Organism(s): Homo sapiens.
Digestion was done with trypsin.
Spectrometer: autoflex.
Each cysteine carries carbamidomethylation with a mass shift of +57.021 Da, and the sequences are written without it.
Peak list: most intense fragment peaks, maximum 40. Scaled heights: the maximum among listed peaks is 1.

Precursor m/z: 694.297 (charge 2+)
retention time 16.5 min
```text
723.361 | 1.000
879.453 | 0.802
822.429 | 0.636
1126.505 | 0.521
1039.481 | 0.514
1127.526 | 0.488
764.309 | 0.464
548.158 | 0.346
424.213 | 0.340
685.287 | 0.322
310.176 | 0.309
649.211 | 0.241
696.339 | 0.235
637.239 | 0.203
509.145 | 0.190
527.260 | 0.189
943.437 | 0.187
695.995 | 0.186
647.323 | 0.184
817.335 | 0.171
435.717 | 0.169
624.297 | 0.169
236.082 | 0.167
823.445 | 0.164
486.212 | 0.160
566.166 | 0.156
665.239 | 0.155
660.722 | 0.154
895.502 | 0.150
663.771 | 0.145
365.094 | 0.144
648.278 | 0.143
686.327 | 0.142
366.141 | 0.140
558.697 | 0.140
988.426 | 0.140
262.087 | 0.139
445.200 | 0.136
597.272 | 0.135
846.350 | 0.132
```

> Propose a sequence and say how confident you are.
CTSCGVVAENYK, probability 99%

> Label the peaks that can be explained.
262.087 b2; 310.176 y2; 424.213 y3; 509.145 b4; 548.158 b5-18; 566.166 b5; 624.297 y5; 637.239 a6; 665.239 b6; 685.287 parent-18^2+; 723.361 y6; 764.309 b7; 817.335 b8-18; 822.429 y7; 879.453 y8; 1039.481 y9; 1126.505 y10

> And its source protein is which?
NAD-dependent protein deacylase sirtuin-5, mitochondrial (SIRT5, Q9NXA8), residues 166 to 177.